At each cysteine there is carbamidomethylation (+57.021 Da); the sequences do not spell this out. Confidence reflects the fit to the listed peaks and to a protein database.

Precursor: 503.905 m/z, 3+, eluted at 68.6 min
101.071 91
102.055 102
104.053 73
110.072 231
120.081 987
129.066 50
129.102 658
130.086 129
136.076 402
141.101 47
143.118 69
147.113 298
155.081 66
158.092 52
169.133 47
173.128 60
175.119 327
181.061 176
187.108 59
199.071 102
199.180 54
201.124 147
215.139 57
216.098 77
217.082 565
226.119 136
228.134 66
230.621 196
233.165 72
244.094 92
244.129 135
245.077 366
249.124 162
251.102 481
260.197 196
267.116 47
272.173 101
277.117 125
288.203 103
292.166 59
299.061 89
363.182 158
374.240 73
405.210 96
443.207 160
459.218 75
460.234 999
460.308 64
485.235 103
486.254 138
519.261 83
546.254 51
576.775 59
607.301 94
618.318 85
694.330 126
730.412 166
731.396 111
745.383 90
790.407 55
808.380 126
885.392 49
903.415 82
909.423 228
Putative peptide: DEIDKTNSFPGMR (99%)
Formula: C63H100N18O23S; Monoisotopic mass: 1508.6929 Da; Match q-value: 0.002; Cleavage: one end was not made by the enzyme; Residues the ladder does not order: D1-E2, G11-M12
Labelled peaks: {"y4": 460.234, "F immonium": 120.081, "a2": 217.082, "b2": 245.077, "y1": 175.119, "y8": 909.423, "y4++": 230.621, "y4-NH3": 443.207, "y3": 363.182, "EIDK internal": 486.254, "DK internal": 244.129, "y7": 808.380, "y6": 694.330, "E immonium": 102.055, "y5": 607.301, "y9++": 519.261, "b8": 903.415, "TN internal": 216.098, "DKTN internal": 459.218, "M immonium": 104.053, "PG internal": 155.081, "y10++": 576.775, "y1-NH3": 158.092, "b8-H2O": 885.392}

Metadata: Sample from Dreissena rostriformis bugensis. The proteins had been digested by trypsin. The peptides were measured on Q Exactive HF-X.